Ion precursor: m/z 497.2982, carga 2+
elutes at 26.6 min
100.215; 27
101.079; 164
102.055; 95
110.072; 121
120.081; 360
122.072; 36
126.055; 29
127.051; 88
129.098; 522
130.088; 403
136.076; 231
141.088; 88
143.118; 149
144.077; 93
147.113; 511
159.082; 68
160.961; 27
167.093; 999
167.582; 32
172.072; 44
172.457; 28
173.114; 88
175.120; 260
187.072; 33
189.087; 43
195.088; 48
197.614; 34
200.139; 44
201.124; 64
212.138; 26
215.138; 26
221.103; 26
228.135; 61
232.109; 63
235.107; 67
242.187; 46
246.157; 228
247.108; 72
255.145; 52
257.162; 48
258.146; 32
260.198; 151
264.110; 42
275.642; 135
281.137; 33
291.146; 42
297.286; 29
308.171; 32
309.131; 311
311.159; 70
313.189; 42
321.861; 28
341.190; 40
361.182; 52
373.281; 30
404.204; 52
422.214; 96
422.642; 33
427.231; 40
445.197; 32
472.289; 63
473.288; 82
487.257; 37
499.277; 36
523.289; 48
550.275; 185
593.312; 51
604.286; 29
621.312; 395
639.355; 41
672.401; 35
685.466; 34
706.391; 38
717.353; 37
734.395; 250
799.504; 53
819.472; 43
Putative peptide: [+57.0215]-HNIQALLK
Conf.: moderate, 65%
Competing matches: H[+57.0215]NIQALLK (very weak, 20%)
Protein match: cAMP-dependent protein kinase type I-alpha regulatory subunit (PRKAR1A, P10644)
Location: 25-32
Peaks accounted for for the first candidate: 147.11 is y1 | 260.20 is y2 | 373.28 is y3 | 685.47 is y6 | 799.50 is y7 | 195.09 is b1 | 309.13 is b2 | 422.21 is b3 | 550.28 is b4 | 275.64 is b4^2+ | 621.31 is b5 | 311.16 is b5^2+ | 734.40 is b6 | 130.09 is y1-NH3 | 242.19 is y2-H2O | 404.20 is b3-H2O | 604.29 is b5-NH3 | 167.09 is a1 | 281.14 is a2 | 200.14 is int. NI-CO | 228.14 is int. NI | 313.19 is int. IQA | 427.23 is int. NIQA | 110.07 is H immonium

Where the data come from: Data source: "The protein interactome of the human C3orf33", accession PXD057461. organism=Homo sapiens. Recorded for this sample: strain: U2OS; material: cells; genotype: stable expression of 3xFlag-tagged C3orf33; treatment: anti-Flag affinity purification; medium: DMEM high glucose with 10% FBS; extract: anti-Flag bead eluate (3xFlag peptide competition). Protein digestion was performed with trypsin. MS instrument: Q Exactive.